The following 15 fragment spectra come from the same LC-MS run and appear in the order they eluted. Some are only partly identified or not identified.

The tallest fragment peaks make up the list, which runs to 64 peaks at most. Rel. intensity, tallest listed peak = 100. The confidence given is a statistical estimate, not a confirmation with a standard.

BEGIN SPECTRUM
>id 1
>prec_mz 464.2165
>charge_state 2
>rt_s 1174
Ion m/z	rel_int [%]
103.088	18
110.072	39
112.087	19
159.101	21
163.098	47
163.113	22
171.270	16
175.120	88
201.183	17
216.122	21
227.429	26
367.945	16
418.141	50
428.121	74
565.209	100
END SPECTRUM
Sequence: unknown

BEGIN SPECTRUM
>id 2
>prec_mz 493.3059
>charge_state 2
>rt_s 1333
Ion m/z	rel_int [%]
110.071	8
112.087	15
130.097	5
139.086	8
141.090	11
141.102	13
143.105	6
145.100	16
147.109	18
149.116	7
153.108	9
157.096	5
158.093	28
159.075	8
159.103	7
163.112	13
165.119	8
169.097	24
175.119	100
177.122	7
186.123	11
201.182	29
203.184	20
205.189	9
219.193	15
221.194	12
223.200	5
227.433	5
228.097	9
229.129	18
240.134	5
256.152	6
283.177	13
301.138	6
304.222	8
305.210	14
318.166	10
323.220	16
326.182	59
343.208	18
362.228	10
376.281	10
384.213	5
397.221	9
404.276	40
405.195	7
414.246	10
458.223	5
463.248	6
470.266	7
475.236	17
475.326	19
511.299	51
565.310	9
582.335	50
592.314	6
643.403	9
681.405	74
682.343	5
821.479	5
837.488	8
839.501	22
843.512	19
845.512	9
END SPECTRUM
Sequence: (+304.21)-VAPAPAR 75%
Identified fragments:
imm. R-NH3	112.09
internal AP-CO	141.10
y1-NH3	158.09
internal AP	169.10
y1	175.12
y2-NH3	229.13
internal APA	240.13
y5++	256.15
intact tag	305.21
y3-NH3	326.18
y3	343.21
a1	376.28
y4-NH3	397.22
b1	404.28
y4	414.25
y5	511.30
y6-NH3	565.31
y6	582.34
b4	643.40

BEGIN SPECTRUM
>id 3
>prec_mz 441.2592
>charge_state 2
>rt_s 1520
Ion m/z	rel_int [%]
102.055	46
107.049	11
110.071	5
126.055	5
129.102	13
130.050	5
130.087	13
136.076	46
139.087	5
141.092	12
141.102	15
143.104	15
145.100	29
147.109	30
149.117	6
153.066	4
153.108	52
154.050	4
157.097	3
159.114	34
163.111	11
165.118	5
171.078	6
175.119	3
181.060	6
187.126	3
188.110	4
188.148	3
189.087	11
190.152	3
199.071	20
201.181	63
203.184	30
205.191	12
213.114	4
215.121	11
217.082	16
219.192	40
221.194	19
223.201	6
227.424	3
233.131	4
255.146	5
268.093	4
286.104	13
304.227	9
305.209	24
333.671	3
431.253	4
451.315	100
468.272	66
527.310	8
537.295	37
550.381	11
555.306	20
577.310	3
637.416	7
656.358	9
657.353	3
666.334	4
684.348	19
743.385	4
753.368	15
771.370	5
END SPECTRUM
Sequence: no peptide assigned

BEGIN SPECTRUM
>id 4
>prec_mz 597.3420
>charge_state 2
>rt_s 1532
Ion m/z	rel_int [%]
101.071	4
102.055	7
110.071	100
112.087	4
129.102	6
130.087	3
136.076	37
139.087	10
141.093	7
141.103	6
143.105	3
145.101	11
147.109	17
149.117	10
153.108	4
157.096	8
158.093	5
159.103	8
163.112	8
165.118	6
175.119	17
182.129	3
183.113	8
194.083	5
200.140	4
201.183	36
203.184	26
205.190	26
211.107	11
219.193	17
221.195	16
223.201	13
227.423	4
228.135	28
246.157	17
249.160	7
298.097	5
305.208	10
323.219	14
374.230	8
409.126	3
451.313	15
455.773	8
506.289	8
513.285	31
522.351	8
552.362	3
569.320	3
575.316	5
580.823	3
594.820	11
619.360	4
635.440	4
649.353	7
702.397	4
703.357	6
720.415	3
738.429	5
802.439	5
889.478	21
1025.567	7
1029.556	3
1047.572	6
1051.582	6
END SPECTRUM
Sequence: (+304.21)-SNITVEAR 90%
Matched intensity: 10%
Protein: DENN domain containing 1A (DENND1A, A0A452F346)
Taxon: Capra hircus
Identified fragments:
imm. E	102.06
imm. R-NH3	112.09
y1-NH3	158.09
y1	175.12
y2	246.16
b2	506.29
y5	575.32
b4-H2O	702.40
b4	720.42
y7	802.44

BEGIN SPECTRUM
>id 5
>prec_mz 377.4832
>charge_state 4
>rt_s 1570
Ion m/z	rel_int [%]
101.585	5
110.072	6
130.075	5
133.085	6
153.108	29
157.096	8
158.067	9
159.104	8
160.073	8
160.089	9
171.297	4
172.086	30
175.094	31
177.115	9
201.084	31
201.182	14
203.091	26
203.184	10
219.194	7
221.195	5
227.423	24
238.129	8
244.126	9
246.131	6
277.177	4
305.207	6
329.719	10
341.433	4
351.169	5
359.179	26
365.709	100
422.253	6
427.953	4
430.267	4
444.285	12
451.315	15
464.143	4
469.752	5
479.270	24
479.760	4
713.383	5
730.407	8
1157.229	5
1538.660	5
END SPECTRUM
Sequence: (+304.21)-RPGDLNVK(+304.21) 75%
Identified fragments:
b4++	365.71
b5++	422.25
y1	451.32
b6++	479.27
b4-NH3	713.38
b4	730.41

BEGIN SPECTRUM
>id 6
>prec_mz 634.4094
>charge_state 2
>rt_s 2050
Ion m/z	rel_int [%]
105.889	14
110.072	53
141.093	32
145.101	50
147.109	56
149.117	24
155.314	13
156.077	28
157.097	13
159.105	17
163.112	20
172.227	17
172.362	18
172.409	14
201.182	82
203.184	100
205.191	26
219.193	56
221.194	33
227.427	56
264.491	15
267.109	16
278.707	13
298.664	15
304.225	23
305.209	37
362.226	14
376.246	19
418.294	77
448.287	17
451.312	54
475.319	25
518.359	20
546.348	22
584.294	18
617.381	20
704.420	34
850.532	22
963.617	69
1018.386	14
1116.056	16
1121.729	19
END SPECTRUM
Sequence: (+304.21)-LGAASLK(+304.21) 80%
Identified fragments:
intact tag	305.21
b1	418.29
y1	451.31
b2	475.32
a3	518.36
b3	546.35
b4	617.38
b5	704.42
y6	850.53

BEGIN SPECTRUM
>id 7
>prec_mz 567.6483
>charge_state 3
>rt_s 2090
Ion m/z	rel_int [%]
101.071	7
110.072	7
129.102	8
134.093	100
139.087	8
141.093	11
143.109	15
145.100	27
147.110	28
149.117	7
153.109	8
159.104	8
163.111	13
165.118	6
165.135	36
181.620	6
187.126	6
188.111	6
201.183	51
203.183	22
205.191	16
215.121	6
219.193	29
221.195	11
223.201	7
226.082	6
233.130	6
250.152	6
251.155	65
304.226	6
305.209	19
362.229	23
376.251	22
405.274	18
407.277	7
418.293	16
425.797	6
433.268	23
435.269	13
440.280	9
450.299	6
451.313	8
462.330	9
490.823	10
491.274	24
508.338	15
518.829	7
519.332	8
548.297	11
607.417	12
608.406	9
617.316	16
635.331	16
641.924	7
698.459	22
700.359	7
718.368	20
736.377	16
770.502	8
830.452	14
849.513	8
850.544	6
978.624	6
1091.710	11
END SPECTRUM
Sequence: unidentified

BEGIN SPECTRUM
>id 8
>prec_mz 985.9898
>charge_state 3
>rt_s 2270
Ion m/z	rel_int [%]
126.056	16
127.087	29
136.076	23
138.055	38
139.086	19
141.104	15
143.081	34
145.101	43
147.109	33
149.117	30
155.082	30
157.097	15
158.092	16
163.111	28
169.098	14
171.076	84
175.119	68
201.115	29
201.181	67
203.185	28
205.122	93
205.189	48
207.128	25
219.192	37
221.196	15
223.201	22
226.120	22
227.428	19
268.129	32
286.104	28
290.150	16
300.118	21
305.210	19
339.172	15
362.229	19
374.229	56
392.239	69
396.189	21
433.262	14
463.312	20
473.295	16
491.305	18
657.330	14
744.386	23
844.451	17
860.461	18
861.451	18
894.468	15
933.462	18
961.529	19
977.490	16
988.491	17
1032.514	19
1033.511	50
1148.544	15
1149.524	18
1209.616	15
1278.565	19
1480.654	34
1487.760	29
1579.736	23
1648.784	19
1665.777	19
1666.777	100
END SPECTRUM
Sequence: unassigned

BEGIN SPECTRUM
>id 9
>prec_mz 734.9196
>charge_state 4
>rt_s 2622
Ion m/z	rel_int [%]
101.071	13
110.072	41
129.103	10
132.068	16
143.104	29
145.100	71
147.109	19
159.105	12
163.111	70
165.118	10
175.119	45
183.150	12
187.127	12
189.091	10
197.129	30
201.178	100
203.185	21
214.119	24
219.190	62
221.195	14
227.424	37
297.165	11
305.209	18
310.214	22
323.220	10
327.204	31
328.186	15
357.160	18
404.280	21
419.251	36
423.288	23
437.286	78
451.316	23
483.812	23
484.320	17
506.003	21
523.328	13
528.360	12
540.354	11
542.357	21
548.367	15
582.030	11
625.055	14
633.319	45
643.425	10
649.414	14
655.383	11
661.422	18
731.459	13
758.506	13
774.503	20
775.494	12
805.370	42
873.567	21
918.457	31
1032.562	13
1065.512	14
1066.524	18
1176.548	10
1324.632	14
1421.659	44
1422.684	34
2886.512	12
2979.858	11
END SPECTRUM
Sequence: unidentified

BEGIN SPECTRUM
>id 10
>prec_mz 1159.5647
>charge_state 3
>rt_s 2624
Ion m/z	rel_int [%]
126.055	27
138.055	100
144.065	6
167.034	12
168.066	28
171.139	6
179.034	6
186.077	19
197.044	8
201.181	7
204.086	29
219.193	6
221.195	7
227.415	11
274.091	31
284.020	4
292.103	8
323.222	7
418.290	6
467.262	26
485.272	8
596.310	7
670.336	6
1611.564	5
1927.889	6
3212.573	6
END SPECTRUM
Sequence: unknown

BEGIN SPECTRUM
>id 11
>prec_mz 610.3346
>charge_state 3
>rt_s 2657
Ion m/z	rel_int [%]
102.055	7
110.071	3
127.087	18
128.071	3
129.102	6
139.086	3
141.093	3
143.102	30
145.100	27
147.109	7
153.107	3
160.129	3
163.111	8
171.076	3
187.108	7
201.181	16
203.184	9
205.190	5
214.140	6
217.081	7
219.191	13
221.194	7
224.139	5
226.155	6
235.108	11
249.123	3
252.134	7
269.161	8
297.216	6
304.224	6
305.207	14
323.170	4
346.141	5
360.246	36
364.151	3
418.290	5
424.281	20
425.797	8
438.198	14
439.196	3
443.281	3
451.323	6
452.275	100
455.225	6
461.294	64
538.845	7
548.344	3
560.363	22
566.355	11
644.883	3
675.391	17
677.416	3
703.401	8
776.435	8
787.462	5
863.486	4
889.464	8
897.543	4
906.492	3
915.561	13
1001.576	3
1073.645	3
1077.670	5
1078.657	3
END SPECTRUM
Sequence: no peptide assigned

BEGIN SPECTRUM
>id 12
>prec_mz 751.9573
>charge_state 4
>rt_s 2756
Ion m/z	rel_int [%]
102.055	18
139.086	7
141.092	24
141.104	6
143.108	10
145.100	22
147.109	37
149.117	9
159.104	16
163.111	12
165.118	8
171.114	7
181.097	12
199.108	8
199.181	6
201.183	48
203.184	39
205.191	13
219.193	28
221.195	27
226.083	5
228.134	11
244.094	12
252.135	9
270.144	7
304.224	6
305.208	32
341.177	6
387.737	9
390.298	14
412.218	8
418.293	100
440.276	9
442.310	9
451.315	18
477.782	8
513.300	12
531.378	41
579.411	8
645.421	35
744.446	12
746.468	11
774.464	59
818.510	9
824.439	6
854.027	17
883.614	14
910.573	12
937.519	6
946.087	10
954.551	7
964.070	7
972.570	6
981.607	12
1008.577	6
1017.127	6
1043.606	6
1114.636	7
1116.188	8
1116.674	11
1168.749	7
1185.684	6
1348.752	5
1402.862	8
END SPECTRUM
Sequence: (+304.21)-LLNTANLETK(+304.21)DSVNK(+304.21)K(+304.21) 80%
Identified fragments:
imm. E	102.06
intact tag	305.21
a1	390.30
b1	418.29
y2++	442.31
y1	451.32
b2	531.38
b3	645.42
b4	746.47
y2	883.61
y9-NH3++	972.57

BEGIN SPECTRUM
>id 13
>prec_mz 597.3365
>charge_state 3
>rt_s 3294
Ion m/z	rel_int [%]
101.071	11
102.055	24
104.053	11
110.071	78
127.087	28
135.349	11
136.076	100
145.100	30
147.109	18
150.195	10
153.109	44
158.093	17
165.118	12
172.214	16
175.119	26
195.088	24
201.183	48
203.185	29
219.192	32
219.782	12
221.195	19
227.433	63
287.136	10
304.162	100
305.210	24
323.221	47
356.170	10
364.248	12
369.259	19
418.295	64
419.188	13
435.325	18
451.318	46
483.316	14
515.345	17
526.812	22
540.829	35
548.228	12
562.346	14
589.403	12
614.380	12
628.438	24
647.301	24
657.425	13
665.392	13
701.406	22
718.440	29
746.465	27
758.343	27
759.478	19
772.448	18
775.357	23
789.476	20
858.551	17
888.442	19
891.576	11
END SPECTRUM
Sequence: unknown

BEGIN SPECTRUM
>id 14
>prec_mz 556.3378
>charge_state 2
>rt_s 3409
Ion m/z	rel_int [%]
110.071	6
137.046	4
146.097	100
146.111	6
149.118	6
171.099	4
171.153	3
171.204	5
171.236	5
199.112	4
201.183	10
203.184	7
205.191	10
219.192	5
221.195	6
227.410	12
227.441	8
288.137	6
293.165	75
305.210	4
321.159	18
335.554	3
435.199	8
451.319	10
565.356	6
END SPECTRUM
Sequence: no confident match

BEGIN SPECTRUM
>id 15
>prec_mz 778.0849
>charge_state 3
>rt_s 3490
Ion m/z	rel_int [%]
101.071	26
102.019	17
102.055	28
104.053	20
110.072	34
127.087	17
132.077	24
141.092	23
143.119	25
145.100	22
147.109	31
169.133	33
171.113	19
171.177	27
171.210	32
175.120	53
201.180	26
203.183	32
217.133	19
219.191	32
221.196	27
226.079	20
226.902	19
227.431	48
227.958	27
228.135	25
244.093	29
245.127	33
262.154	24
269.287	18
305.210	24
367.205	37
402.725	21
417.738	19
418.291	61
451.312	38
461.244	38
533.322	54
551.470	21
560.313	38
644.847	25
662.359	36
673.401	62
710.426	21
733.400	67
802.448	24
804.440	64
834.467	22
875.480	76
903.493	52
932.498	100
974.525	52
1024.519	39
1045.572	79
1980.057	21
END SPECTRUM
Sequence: (+304.21)-LDEAAQRLEC(+57.02)LYDK(+304.21) 85%
Matched intensity: 26%
Identified fragments:
imm. Q	101.07
imm. E	102.06
intact tag	305.21
b1	418.29
y1	451.31
b2	533.32
b3	662.36
b4	733.40
b5	804.44
b6	932.50

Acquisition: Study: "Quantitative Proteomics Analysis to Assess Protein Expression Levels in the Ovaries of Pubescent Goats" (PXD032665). Sample source (organism): Capra hircus. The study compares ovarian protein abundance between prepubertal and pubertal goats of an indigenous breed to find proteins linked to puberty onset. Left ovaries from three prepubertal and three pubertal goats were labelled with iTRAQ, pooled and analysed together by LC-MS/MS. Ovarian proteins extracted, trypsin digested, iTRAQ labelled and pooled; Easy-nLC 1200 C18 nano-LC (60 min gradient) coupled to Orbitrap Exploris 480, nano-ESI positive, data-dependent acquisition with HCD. The proteins had been digested by trypsin.